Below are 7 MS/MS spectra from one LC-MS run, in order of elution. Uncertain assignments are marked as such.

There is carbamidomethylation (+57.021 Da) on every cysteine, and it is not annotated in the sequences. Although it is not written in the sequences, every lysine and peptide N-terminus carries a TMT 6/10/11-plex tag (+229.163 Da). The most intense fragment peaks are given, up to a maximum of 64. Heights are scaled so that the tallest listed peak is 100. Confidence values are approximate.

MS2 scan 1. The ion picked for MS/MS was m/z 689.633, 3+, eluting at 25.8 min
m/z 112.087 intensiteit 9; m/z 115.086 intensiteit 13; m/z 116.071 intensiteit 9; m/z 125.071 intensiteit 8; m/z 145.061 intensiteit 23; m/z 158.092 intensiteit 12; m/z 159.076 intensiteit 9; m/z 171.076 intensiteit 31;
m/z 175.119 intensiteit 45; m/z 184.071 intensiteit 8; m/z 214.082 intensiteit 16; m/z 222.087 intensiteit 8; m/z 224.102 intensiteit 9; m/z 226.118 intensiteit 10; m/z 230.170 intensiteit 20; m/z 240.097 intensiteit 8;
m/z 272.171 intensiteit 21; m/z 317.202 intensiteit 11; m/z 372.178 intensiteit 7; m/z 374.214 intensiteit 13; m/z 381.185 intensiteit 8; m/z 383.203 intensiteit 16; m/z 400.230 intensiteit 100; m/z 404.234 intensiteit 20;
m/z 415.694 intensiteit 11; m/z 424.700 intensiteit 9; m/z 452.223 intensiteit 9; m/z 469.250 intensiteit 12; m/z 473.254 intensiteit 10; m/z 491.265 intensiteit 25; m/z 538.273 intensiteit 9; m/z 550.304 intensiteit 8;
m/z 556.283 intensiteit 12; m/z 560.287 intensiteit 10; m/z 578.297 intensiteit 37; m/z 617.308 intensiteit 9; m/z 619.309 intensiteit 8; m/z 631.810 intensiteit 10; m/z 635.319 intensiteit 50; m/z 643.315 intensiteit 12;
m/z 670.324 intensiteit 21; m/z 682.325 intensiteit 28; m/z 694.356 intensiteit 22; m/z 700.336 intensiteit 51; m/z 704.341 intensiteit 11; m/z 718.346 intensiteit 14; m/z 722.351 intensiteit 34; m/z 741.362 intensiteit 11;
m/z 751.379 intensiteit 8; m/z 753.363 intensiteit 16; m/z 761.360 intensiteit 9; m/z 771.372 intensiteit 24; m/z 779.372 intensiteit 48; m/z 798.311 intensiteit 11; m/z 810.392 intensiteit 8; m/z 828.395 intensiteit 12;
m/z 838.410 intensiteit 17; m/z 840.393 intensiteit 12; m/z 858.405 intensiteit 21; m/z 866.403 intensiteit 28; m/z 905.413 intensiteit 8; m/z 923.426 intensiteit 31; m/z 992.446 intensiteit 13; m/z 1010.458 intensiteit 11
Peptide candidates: {"SSSSGSGSGSTSAGSSS[+79.9663]PGAR": "95%"}
Labelled peaks: immonium R-NH3 = 112.087; internal SG = 145.061; y1-NH3 = 158.092; internal SA = 159.076; y1 = 175.119; internal PGA = 226.118; tag ion = 230.170; b1 = 317.202; y4-NH3 = 383.203; y4 = 400.230; b2 = 404.234; y5-H3PO4 = 469.250; b3-H2O = 473.254; b3 = 491.265; a4 = 550.304; y6-H3PO4 = 556.283; b4-H2O = 560.287; b4 = 578.297; b5-H2O = 617.308; b5 = 635.319; y7-H3PO4 = 643.315; a6 = 694.356; y8-H3PO4 = 700.336; b6-H2O = 704.341; b6 = 722.351; a7 = 751.379; b7-H2O = 761.360; y9-H3PO4 = 771.372; b7 = 779.372; y8 = 798.311; a8 = 838.410; y10-H3PO4 = 858.405; b8 = 866.403; b9-H2O = 905.413; b9 = 923.426; b10-H2O = 992.446; b10 = 1010.458

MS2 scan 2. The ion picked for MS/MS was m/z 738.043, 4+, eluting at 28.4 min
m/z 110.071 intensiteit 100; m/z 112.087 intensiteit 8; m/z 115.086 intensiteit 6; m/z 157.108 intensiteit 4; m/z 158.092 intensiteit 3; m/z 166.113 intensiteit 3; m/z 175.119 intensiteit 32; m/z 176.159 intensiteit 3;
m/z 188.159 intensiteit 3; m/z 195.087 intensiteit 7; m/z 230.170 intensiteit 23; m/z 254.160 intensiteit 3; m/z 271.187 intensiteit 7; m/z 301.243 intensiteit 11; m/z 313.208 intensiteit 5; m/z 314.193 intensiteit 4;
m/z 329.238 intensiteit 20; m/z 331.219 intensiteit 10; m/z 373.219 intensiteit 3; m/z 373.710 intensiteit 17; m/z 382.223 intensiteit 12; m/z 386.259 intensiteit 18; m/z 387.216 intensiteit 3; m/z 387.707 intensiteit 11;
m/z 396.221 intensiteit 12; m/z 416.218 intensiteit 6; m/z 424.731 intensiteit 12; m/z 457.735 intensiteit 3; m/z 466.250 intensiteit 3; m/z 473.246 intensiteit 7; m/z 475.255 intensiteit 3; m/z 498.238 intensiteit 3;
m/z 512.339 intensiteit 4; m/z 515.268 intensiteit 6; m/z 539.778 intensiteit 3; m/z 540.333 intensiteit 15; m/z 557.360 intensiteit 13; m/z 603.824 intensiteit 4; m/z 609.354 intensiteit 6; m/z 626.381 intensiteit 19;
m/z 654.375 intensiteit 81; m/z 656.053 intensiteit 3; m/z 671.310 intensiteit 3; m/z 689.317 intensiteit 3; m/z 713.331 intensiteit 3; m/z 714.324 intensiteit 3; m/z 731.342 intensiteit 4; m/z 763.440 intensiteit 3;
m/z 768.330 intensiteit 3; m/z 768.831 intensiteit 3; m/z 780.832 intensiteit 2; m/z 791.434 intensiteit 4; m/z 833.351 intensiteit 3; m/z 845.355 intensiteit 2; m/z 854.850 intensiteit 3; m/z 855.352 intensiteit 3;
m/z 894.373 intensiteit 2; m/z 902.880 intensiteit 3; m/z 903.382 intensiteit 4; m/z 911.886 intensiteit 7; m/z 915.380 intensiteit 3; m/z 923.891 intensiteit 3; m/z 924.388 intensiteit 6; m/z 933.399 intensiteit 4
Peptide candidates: {"VGPGNHGT[+79.9663]EGS[+79.9663]GGERHSDTDS[+79.9663]DRR": "35%", "VGPGNHGTEGS[+79.9663]GGERHS[+79.9663]DTDS[+79.9663]DRR": "35%", "VGPGNHGT[+79.9663]EGSGGERHS[+79.9663]DTDS[+79.9663]DRR": "10%"}
The doubt is over which residue is modified.
Labelled peaks (first sequence): immonium H = 110.071; immonium R-NH3 = 112.087; y1-H2O = 157.108; y1-NH3 = 158.092; y2 2+ = 166.113; y1 = 175.119; internal HG = 195.087; tag ion = 230.170; a1 = 301.243; y2-H2O = 313.208; y2-NH3 = 314.193; b1 = 329.238; y2 = 331.219; b2 = 386.259; b6-H2O 2+ = 387.216; b6-NH3 2+ = 387.707; b6 2+ = 396.221; b7-NH3 2+ = 416.218; b7 2+ = 424.731; b8-H3PO4 2+ = 466.250; a4 = 512.339; y4-H3PO4 = 515.268; b4 = 540.333; a5 = 626.381; b5 = 654.375; y6-H3PO4 = 731.342; a6 = 763.440; b6 = 791.434; y8-H3PO4 = 933.399

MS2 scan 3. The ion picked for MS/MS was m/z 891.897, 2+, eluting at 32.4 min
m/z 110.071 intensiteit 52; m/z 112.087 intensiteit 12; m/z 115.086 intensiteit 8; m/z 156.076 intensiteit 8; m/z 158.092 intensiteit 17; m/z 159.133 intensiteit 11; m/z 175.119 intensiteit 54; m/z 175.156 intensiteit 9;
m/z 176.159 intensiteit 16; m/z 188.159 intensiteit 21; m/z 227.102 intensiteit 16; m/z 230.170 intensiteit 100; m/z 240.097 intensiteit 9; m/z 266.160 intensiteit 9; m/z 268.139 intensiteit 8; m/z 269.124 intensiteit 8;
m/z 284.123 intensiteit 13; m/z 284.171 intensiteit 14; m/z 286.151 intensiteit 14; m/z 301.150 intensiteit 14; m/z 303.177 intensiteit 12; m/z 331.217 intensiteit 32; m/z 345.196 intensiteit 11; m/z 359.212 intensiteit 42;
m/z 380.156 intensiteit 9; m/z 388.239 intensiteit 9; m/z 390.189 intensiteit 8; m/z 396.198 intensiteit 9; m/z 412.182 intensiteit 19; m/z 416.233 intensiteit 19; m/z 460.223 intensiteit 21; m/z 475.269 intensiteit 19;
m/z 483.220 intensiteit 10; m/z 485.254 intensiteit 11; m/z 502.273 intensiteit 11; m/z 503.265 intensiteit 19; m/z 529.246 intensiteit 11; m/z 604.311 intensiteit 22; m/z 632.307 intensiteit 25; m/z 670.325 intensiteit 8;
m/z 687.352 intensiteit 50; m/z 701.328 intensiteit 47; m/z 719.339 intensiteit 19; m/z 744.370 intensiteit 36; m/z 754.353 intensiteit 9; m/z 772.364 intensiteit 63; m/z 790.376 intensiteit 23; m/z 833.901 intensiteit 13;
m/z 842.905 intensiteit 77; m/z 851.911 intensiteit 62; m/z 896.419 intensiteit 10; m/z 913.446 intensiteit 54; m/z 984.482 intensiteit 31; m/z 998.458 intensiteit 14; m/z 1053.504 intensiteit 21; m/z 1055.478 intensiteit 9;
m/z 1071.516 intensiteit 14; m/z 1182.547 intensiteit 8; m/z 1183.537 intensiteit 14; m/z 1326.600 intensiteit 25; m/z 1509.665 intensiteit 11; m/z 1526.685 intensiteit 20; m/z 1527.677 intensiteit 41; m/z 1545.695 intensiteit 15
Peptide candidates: {"EGSES[+79.9663]APEGQAQQR": "99%"}
Labelled peaks: immonium R-NH3 = 112.087; y1-NH3 = 158.092; y1 = 175.119; internal PE = 227.102; tag ion = 230.170; internal PEG = 284.123; y2-NH3 = 286.151; y2 = 303.177; a1 = 331.217; b1 = 359.212; a2 = 388.239; internal PEGQ = 412.182; b2 = 416.233; a3 = 475.269; internal PEGQA = 483.220; b3-H2O = 485.254; y4 = 502.273; b3 = 503.265; a4 = 604.311; b4 = 632.307; y6-NH3 = 670.325; y6 = 687.352; b5-H3PO4 = 701.328; b6-H3PO4 = 772.364; prec-H3PO4 2+ = 842.905; y8-NH3 = 896.419; y8 = 913.446; y9 = 984.482; b8-H3PO4 = 998.458; y10-H3PO4 = 1053.504; b9-H3PO4 = 1055.478; y11-H3PO4 = 1182.547; b10-H3PO4 = 1183.537; y13-H3PO4 = 1326.600

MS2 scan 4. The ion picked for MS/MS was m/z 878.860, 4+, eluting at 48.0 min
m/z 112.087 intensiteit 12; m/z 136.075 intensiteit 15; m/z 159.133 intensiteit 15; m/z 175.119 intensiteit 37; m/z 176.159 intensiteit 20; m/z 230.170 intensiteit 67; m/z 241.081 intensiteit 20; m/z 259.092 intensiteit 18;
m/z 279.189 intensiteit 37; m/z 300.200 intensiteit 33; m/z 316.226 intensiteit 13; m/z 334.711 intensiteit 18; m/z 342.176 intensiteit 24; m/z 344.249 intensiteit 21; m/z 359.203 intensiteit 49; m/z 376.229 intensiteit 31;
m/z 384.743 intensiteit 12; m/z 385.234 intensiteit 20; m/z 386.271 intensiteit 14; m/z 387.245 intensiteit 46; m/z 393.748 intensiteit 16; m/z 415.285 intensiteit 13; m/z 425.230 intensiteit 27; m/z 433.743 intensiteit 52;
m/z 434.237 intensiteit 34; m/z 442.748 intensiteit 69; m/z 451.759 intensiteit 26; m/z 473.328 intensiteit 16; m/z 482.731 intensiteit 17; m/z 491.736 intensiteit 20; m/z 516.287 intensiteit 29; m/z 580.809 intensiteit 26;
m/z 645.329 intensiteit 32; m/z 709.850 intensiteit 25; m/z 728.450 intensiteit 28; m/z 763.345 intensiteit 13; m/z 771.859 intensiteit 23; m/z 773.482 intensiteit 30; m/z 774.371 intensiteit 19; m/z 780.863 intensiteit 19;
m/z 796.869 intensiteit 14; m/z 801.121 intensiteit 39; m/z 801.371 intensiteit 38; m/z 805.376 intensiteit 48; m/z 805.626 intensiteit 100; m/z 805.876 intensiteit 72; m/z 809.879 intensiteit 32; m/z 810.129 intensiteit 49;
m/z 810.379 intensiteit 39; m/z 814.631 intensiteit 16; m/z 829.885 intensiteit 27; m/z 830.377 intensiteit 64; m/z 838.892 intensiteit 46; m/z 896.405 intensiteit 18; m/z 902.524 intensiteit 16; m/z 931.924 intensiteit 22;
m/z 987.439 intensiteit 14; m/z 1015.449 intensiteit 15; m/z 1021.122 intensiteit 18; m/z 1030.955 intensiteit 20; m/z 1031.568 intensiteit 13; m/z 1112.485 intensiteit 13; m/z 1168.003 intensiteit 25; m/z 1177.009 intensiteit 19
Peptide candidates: {"RGRS[+79.9663]TDEY[+79.9663]S[+79.9663]EADEEEEEEEGKPSR": "80%", "RGRST[+79.9663]DEY[+79.9663]S[+79.9663]EADEEEEEEEGKPSR": "10%"}
The doubt is over which residue is modified.
Labelled peaks (first sequence): immonium R-NH3 = 112.087; immonium Y = 136.075; y1 = 175.119; tag ion = 230.170; internal EE-H2O = 241.081; internal EE = 259.092; b3 2+ = 300.200; b4-H3PO4 2+ = 334.711; y3-NH3 = 342.176; y3 = 359.203; b5-H3PO4 2+ = 385.234; b1 = 386.271; y5 2+ = 387.245; internal GK = 415.285; b6-H3PO4 2+ = 442.748; b6-H2O 2+ = 482.731; b6 2+ = 491.736; y7 2+ = 516.287; y8 2+ = 580.809; y9 2+ = 645.329; y10 2+ = 709.850; y5 = 773.482; y11 2+ = 774.371; y12-H2O 2+ = 829.885; y12-NH3 2+ = 830.377; y12 2+ = 838.892; y13 2+ = 896.405; y6 = 902.524; y14 2+ = 931.924; y15-H2O 2+ = 987.439; y16-H3PO4 2+ = 1030.955; y7 = 1031.568

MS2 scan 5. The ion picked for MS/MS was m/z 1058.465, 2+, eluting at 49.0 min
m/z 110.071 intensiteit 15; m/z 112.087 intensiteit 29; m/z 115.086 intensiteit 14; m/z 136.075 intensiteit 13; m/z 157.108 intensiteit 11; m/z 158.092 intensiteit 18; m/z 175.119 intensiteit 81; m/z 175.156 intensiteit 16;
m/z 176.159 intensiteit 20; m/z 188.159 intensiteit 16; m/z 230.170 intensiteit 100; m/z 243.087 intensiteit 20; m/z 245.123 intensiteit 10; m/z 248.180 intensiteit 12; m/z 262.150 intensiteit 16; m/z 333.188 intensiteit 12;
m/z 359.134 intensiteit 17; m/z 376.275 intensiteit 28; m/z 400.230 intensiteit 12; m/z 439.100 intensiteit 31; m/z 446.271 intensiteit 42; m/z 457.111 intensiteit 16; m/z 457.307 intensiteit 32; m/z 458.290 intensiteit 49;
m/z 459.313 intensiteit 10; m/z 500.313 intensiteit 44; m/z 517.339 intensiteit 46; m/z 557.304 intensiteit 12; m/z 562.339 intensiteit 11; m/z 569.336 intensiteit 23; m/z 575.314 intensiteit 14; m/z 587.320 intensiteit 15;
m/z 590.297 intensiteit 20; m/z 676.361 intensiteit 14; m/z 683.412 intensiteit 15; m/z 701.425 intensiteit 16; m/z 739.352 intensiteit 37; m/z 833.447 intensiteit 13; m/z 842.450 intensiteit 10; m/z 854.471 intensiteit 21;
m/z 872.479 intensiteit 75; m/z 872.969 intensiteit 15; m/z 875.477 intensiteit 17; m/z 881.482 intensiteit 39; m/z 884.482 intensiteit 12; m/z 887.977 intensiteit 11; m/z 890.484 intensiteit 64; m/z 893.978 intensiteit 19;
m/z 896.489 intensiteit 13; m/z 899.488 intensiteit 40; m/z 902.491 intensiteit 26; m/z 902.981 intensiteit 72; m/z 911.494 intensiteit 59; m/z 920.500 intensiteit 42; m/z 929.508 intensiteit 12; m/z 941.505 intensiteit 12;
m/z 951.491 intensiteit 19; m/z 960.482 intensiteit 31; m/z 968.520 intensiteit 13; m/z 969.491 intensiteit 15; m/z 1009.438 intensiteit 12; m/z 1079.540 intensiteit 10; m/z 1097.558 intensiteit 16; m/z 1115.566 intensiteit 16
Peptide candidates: {"GGRS[+79.9663]RSS[+79.9663]S[+79.9663]PVTELASR": "40%", "GGRSRS[+79.9663]S[+79.9663]S[+79.9663]PVTELASR": "40%", "GGRS[+79.9663]RS[+79.9663]SS[+79.9663]PVTELASR": "15%"}
The doubt is over which residue is modified.
Labelled peaks (first sequence): immonium R-NH3 = 112.087; y1-H2O = 157.108; y1-NH3 = 158.092; y1 = 175.119; tag ion = 230.170; y2-NH3 = 245.123; y2 = 262.150; y3 = 333.188; y4 = 446.271; b3 = 500.313; y5-H2O = 557.304; b4-H3PO4 = 569.336; y5 = 575.314; y6 = 676.361; y8-H2O = 854.471; y8 = 872.479; y9-H3PO4 = 941.505

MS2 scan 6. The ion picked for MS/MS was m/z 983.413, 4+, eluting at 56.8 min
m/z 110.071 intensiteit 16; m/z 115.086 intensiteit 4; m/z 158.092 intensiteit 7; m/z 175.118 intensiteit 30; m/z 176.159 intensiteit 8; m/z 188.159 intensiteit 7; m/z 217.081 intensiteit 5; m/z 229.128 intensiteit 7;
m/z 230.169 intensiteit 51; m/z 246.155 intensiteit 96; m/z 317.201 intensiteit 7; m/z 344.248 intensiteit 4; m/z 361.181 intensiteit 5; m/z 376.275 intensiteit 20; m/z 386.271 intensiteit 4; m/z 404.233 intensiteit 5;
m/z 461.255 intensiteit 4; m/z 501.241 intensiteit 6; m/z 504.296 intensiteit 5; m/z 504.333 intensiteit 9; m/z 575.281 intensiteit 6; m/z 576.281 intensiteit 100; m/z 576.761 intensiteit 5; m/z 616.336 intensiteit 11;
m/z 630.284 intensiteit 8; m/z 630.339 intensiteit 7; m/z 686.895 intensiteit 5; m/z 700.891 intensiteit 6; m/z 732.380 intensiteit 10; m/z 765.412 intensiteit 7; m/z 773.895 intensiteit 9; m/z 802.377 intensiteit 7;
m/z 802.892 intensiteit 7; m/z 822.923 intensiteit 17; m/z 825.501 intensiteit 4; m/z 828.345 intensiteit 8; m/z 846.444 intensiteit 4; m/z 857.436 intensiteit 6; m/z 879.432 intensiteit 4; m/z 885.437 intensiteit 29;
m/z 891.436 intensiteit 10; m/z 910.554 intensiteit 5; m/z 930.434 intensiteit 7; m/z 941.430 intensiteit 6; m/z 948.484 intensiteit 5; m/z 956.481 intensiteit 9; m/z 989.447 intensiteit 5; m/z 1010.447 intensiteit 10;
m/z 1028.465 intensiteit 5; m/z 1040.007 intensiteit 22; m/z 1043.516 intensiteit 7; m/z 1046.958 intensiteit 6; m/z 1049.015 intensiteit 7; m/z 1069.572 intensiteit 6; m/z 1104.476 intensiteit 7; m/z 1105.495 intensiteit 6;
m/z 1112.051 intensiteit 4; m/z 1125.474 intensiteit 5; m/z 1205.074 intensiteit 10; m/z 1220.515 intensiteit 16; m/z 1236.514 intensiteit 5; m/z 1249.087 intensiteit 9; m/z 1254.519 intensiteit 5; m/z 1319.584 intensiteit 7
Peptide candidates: {"REDKEDEEDEEDDDVS[+79.9663]HVDEEDCLGVQR selected as M+1": "90%"}
Labelled peaks: immonium H = 110.071; y1-NH3 = 158.092; y1 = 175.118; tag ion = 230.169; b1 = 386.271; b6 2+ = 616.336; b3 = 630.339; y6 = 732.380; b9 2+ = 802.892; b12 2+ = 989.447; b13 2+ = 1046.958; b14 2+ = 1104.476; y9 = 1105.495; y10 = 1220.515; y11 = 1319.584

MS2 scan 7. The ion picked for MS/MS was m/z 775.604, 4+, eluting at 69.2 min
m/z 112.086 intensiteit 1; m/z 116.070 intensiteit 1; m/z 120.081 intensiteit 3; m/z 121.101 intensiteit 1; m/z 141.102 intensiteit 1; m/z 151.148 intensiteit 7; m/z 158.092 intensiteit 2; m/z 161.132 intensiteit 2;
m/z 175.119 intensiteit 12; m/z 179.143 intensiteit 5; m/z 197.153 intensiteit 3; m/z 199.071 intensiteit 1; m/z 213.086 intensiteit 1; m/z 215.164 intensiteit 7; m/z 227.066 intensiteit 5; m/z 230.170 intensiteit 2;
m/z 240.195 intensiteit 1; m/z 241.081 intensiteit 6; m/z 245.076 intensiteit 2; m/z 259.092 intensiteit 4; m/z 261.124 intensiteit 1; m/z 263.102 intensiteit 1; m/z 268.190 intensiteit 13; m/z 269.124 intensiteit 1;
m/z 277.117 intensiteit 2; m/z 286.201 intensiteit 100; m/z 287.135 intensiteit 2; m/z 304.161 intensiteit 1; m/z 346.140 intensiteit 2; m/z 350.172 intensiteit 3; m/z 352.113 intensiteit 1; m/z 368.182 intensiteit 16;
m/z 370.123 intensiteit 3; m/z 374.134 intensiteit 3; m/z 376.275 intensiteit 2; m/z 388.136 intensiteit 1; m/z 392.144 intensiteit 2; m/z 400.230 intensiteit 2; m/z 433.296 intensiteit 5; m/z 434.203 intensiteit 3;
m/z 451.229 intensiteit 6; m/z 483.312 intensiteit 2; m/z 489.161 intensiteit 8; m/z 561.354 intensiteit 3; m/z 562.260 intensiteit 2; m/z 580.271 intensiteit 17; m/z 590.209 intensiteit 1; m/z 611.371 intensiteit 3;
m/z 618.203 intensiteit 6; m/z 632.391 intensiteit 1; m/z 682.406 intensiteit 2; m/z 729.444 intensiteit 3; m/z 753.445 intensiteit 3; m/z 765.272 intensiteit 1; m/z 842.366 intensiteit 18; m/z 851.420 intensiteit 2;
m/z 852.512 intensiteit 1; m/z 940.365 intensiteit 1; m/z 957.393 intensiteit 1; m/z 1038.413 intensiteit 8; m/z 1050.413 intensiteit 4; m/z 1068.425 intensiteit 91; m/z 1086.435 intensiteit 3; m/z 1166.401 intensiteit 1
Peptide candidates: {"ALS[+79.9663]QAAVEEEEEEEEEEEPAQGK selected as M+1": "90%"}
Labelled peaks: tag ion = 230.170; y1 = 376.275; y2 = 433.296; b3-H3PO4 = 483.312; y3 = 561.354; b4-H3PO4 = 611.371; y4 = 632.391; b5-H3PO4 = 682.406; y5 = 729.444; b6-H3PO4 = 753.445; b6 = 851.420; b7-H3PO4 = 852.512

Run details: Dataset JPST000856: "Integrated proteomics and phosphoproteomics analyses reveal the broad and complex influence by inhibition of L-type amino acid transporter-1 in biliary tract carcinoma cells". The origin of the sample is Homo sapiens. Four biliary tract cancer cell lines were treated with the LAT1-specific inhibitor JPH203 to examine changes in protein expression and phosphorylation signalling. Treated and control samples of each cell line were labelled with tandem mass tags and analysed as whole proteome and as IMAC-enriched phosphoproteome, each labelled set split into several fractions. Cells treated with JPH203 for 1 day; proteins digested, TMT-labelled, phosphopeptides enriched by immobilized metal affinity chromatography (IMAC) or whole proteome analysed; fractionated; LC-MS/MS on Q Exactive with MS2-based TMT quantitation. Sample details: strain: KKU-100; material: biliary tract cancer cells; extract: IMAC phosphopeptide enrichment. The proteins had been digested by trypsin. The peptides were measured on Q Exactive.